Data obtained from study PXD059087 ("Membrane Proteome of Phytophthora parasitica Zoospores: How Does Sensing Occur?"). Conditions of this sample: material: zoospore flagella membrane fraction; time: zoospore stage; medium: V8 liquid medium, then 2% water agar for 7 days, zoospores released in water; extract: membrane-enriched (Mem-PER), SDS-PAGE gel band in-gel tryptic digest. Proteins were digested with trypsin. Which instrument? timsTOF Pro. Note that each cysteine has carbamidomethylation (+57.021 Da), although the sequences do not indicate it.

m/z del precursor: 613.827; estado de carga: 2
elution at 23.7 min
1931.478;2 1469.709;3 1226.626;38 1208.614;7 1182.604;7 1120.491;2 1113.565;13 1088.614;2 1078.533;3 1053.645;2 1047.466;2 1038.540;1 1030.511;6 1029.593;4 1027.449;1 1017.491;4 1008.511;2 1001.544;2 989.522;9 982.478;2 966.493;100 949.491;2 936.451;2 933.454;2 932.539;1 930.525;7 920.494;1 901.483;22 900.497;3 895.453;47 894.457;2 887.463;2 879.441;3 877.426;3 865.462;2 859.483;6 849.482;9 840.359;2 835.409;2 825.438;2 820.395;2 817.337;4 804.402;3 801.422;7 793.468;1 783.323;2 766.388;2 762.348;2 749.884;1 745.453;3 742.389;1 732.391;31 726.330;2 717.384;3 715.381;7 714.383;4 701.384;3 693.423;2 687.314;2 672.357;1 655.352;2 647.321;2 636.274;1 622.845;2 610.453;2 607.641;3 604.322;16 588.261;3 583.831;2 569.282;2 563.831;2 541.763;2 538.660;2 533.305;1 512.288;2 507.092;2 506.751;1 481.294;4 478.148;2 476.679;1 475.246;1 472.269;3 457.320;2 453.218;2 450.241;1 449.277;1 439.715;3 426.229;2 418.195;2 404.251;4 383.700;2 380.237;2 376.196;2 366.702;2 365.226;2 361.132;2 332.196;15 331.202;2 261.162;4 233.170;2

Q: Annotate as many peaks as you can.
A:
404.251: y4
604.322: y6
732.391: y7
366.702: y7(2+)
895.453: y8
966.493: y9
1113.565: y10
261.162: b2
332.196: b3
714.383: y7-H2O
877.426: y8-H2O
439.715: y8-NH3(2+)

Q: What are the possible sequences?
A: LFAYQEAGSLK [confident]